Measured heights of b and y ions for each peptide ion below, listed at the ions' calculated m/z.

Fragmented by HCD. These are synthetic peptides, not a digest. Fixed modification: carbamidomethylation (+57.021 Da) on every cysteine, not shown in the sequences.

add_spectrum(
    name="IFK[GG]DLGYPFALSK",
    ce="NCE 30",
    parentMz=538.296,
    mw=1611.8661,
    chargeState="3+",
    mz=np.array([147.11, 234.14, 261.16, 331.70, 347.23, 413.23, 418.27, 503.30, 565.33, 618.32, 662.39, 676.86, 731.41, 750.40, 788.43, 825.45, 882.47, 951.49, 995.56, 1110.58]),
    rel=np.array([30, 110, 50, 769, 80, 30, 150, 30, 220, 50, 999, 30, 30, 30, 210, 50, 70, 100, 20, 20]),
    ann=["y1", "y2", "b2", "y6++", "y3", "y7++", "y4", "b3", "y5", "b4", "y6", "y11++", "b5", "y12++", "b6", "y7", "y8", "b7", "y9", "y10"]
)

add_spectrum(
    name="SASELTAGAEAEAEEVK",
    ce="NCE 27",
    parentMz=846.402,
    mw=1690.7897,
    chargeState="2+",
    mz=np.array([147.11, 159.08, 246.11, 246.18, 375.15, 375.22, 488.24, 504.27, 575.30, 589.28, 602.79, 659.33, 660.32, 704.35, 717.34, 767.37, 775.38, 788.38, 904.43, 917.42, 975.46, 988.46, 1032.48, 1103.52, 1117.50, 1204.57, 1317.65, 1446.70, 1533.73]),
    rel=np.array([50, 80, 70, 60, 220, 60, 140, 70, 120, 110, 10, 20, 80, 90, 30, 20, 190, 40, 270, 20, 200, 10, 999, 639, 10, 829, 200, 30, 20]),
    ann=["y1", "b2", "b3", "y2", "b4", "y3", "b5", "y4", "y5", "b6", "y12++", "y13++", "b7", "y6", "b8", "y15++", "y7", "b9", "y8", "b10", "y9", "b11", "y10", "y11", "b12", "y12", "y13", "y14", "y15"]
)

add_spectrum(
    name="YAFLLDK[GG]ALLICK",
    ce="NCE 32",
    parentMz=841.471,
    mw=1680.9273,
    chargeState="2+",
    mz=np.array([147.11, 235.11, 307.14, 382.18, 420.23, 495.26, 533.31, 594.34, 608.34, 646.40, 650.89, 717.43, 724.42, 759.94, 959.57, 1036.55, 1074.60, 1149.63, 1187.68, 1262.71, 1300.77, 1447.83]),
    rel=np.array([140, 719, 989, 889, 400, 250, 440, 130, 60, 230, 60, 330, 120, 60, 300, 60, 819, 90, 999, 130, 380, 150]),
    ann=["y1", "b2", "y2", "b3", "y3", "b4", "y4", "y9++", "b5", "y5", "y10++", "y6", "y11++", "y12++", "y7", "b8", "y8", "b9", "y9", "b10", "y10", "y11"]
)

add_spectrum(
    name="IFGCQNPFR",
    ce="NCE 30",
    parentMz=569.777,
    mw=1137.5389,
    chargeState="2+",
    mz=np.array([175.12, 261.16, 318.18, 322.19, 411.19, 419.24, 439.70, 513.23, 533.28, 661.34, 821.37, 878.39, 1025.46]),
    rel=np.array([50, 140, 30, 20, 80, 170, 20, 150, 120, 130, 90, 999, 240]),
    ann=["y1", "b2", "b3", "y2", "y6++", "y3", "y7++", "y8++", "y4", "y5", "y6", "y7", "y8"]
)

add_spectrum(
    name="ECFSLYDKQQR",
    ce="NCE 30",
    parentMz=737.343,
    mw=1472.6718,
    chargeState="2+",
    mz=np.array([175.12, 290.08, 303.18, 419.21, 431.24, 437.15, 475.76, 519.27, 524.18, 559.33, 592.81, 637.27, 672.82, 674.36, 837.42, 950.51, 1037.54, 1184.61]),
    rel=np.array([150, 529, 90, 40, 180, 110, 70, 190, 80, 549, 420, 30, 320, 539, 999, 440, 749, 609]),
    ann=["y1", "b2", "y2", "y6++", "y3", "b3", "y7++", "y8++", "b4", "y4", "y9++", "b5", "y10++", "y5", "y6", "y7", "y8", "y9"]
)

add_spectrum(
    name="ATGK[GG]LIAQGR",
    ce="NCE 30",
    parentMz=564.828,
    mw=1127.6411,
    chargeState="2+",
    mz=np.array([173.09, 175.12, 232.14, 360.20, 431.24, 450.27, 472.25, 478.79, 529.31, 544.32, 585.34, 657.40, 698.42, 769.46, 897.52, 899.54, 956.56]),
    rel=np.array([90, 110, 190, 210, 759, 180, 160, 400, 240, 689, 150, 999, 150, 60, 50, 80, 330]),
    ann=["b2", "y1", "y2", "y3", "y4", "y7++", "b4", "y8++", "y9++", "y5", "b5", "y6", "b6", "b7", "b8", "y7", "y8"]
)

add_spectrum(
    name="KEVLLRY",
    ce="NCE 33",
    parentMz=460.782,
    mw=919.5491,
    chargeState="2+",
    mz=np.array([182.08, 258.14, 338.18, 357.21, 370.24, 451.27, 470.30, 564.35, 583.38, 663.42, 792.46]),
    rel=np.array([30, 70, 60, 50, 30, 150, 20, 370, 10, 889, 999]),
    ann=["y1", "b2", "y2", "b3", "b6++", "y3", "b4", "y4", "b5", "y5", "y6"]
)

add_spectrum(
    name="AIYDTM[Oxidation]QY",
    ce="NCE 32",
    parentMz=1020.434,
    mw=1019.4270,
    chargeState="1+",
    mz=np.array([182.08, 185.13, 310.14, 348.19, 457.18, 463.22, 558.22, 564.27, 711.30, 836.31]),
    rel=np.array([60, 629, 859, 200, 999, 280, 280, 659, 170, 80]),
    ann=["y1", "b2", "y2", "b3", "y3", "b4", "y4", "b5", "b6", "y6"]
)

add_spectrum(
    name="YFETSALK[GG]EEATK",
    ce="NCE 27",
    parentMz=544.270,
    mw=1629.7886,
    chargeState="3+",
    mz=np.array([147.11, 248.16, 311.14, 319.20, 410.21, 440.18, 448.24, 466.76, 502.27, 527.76, 541.23, 545.79, 577.28, 596.31, 660.84, 699.30, 734.37, 812.38, 819.42, 932.50, 1003.54, 1090.57, 1191.62]),
    rel=np.array([330, 220, 579, 200, 400, 90, 260, 509, 210, 50, 80, 310, 989, 649, 999, 110, 969, 70, 929, 500, 250, 280, 160]),
    ann=["y1", "y2", "b2", "y3", "y6++", "b3", "y4", "y7++", "y8++", "b8++", "b4", "y9++", "y5", "y10++", "y11++", "b6", "y12++", "b7", "y6", "y7", "y8", "y9", "y10"]
)

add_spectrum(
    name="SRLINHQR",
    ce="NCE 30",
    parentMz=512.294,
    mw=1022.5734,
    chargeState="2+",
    mz=np.array([175.12, 244.14, 303.18, 361.21, 390.73, 425.24, 440.24, 468.78, 554.28, 584.35, 667.36, 721.41, 780.45, 849.47]),
    rel=np.array([999, 300, 130, 80, 100, 240, 210, 70, 240, 200, 320, 210, 689, 380]),
    ann=["y1", "b2", "y2", "b6++", "y6++", "b7++", "y3", "y7++", "y4", "b5", "y5", "b6", "y6", "b7"]
)

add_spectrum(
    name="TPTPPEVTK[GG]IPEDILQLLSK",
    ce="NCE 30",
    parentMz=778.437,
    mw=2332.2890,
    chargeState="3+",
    mz=np.array([147.11, 199.11, 234.14, 300.16, 347.23, 397.21, 460.31, 533.28, 578.33, 588.37, 589.82, 623.30, 634.88, 701.46, 722.37, 814.54, 816.93, 823.42, 929.57, 937.50, 969.05, 994.04, 1017.58, 1058.61, 1065.56, 1068.10, 1155.66, 1178.64, 1268.75]),
    rel=np.array([40, 180, 110, 100, 40, 10, 50, 60, 679, 60, 40, 60, 40, 90, 140, 50, 20, 110, 140, 20, 40, 30, 270, 80, 120, 30, 999, 210, 40]),
    ann=["y1", "b2", "y2", "b3", "y3", "b4", "y4", "b9++", "y10++", "y5", "b10++", "b6", "y11++", "y6", "b7", "y7", "b14++", "b8", "y8", "b16++", "y16++", "b17++", "y17++", "y9", "b9", "y18++", "y10", "b10", "y11"]
)

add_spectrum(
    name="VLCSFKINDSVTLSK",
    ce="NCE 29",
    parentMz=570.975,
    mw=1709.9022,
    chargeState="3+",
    mz=np.array([147.11, 213.16, 234.14, 347.23, 373.19, 448.28, 547.34, 552.82, 626.35, 634.38, 669.87, 749.40, 749.88, 806.42, 863.45, 976.53, 1104.63, 1251.69]),
    rel=np.array([50, 200, 110, 40, 30, 90, 20, 80, 80, 60, 250, 40, 999, 220, 140, 140, 40, 20]),
    ann=["y1", "b2", "y2", "y3", "b3", "y4", "y5", "y10++", "y11++", "y6", "y12++", "y7", "y13++", "y14++", "y8", "y9", "y10", "y11"]
)